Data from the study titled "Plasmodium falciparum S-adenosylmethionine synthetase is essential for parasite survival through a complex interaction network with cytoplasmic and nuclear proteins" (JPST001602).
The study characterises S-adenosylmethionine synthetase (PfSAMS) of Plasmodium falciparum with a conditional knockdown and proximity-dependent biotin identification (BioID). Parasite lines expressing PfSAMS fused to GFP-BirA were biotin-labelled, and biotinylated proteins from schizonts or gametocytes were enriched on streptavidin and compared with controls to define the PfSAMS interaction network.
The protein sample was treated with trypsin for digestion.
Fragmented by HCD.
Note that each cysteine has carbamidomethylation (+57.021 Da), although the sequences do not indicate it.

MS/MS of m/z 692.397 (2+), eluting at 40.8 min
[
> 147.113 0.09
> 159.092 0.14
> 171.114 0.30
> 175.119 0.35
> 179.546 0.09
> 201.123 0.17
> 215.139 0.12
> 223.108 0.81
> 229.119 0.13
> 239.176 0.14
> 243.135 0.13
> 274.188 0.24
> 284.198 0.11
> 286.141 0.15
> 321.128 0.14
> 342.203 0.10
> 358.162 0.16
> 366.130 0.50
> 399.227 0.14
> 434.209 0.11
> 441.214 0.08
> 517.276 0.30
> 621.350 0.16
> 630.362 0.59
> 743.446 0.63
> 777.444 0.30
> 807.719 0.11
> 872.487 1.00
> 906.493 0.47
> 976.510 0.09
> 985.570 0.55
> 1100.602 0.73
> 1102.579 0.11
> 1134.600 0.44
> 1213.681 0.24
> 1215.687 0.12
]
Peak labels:
- b2, 171.11
- y1, 175.12
- internal-LD-CO, 201.12
- internal-LE-CO, 215.14
- internal-LD, 229.12
- internal-LE, 243.14
- y2, 274.19
- b3, 284.20
- internal-ILD, 342.20
- internal-DLE, 358.16
- b4, 399.23
- y4, 517.28
- y5, 630.36
- y6, 743.45
- y7, 872.49
- y8, 985.57
- y9, 1100.60
- y10, 1213.68
Candidate peptides:
1) GILDLEIINEVR (confidence 0.99)
Modifications: none
Chemical formula: C61H106N16O20
Monoisotopic mass: 1382.7769 Da
Backbone bonds with an ion: 9 of 11
Measured neutral mass: 1382.779 Da
Residues whose order the peaks leave open: G1-I2, N9-E10